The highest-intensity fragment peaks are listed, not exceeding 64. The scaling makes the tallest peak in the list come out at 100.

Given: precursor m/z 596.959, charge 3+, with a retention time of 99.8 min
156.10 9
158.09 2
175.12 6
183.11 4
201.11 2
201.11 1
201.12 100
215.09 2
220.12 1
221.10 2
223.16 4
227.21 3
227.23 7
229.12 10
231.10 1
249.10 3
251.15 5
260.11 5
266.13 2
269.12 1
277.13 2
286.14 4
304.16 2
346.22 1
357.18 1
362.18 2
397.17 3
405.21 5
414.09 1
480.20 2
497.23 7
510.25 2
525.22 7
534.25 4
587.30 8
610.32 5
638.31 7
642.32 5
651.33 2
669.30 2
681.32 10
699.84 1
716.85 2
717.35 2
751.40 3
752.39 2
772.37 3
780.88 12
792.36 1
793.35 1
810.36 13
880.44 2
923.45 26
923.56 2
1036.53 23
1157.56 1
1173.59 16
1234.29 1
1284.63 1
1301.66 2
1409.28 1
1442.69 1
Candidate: DIGAMQHLLEFETER - 0.99
Molecular formula: C77H121N21O26S | Bond coverage: 13 of 14 | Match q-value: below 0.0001 | From protein: Ubiquinone biosynthesis monooxygenase COQ6, mitochondrial (coq6, F1RAX8) | Protein positions: 418-432
Peaks accounted for:
| m/z | ion |
|---|---|
| 201.12 | a2 |
| 923.45 | y7 |
| 1036.53 | y8 |
| 1173.59 | y9 |
| 810.36 | y6 |
| 780.88 | y13(2+) |
| 681.32 | y5 |
| 229.12 | b2 |
| 587.30 | y9(2+) |
| 175.12 | y1 |
| 405.21 | y3 |
| 260.11 | internal-MQ |
| 251.15 | internal-HL |
| 642.32 | y10-18(2+) |
| 534.25 | y4 |
| 286.14 | b3 |
| 223.16 | internal-HL-28 |
| 772.37 | y13-17(2+) |
| 397.17 | internal-MQH |
| 266.13 | internal-QH |
| 717.35 | y11(2+)+i |
| 1301.66 | y10 |
| 716.85 | y11(2+) |
| 510.25 | internal-MQHL |
| 158.09 | y1-17 |
| 651.33 | y10(2+) |
| 304.16 | y2 |
| 1284.63 | y10-17 |
| 231.10 | internal-ET |
| 792.36 | y6-18 |
| 357.18 | b4 |

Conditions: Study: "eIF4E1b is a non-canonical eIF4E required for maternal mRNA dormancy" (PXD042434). The sample material stems from Danio rerio. Anti-GFP agarose immunoprecipitation from oocyte or embryo lysates, on-bead tryptic digestion; nanoLC (PepMap C18, 120 min gradient) on Orbitrap Exploris 480 or Orbitrap Eclipse with FAIMS, data-dependent acquisition. Proteins were cut into peptides with trypsin. Peptides were fragmented with HCD.